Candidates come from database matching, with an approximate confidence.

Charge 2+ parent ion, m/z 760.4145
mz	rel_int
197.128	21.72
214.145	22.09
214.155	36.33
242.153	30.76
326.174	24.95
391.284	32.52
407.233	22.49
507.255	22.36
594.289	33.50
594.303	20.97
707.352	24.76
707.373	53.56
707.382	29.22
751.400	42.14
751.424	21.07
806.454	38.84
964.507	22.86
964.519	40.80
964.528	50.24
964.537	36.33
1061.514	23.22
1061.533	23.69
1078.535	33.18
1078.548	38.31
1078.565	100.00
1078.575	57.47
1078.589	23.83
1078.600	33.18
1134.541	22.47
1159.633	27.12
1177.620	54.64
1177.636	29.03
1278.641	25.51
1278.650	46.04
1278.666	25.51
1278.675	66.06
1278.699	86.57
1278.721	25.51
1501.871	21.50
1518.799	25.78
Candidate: QITVNGTVLSSSGTR
Match probability: 99%
Other possibilities: none found
Modifications: none
Elemental formula: C62H110N20O24
Monoisotopic mass: 1518.8002 Da
Error: +9.4 ppm
Explained intensity: 33%
Bond coverage: 8 of 14
Organism: Homo sapiens
Order not shown by the fragments: Q1-I2, G6-T7, S11-R15
Ion assignments: {"214.155": "a(2)", "242.153": "b(2)", "326.174": "b(3)-NH3", "507.255": "y(5)", "594.289": "y(6)", "707.373": "y(7)", "751.400": "precursor-H2O 2+", "806.454": "y(8)", "964.507": "y(10)", "1061.514": "y(11)-NH3", "1078.548": "y(11)", "1159.633": "y(12)-H2O", "1177.620": "y(12)", "1278.666": "y(13)"}

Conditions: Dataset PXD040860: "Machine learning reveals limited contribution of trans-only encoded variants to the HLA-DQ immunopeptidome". The material is from Homo sapiens. Recorded for this sample: run type: fraction series; strain: IHW09013; material: HLA-homozygous B lymphoblastoid cells; medium: RPMI with 15% fetal bovine serum and sodium pyruvate; extract: HLA-DQ-bound peptides (SPVL3 antibody affinity eluate); fraction: RP-HPLC fraction 19. No protease digestion was performed before the peptides were measured. These spectra were measured on TripleTOF 5600.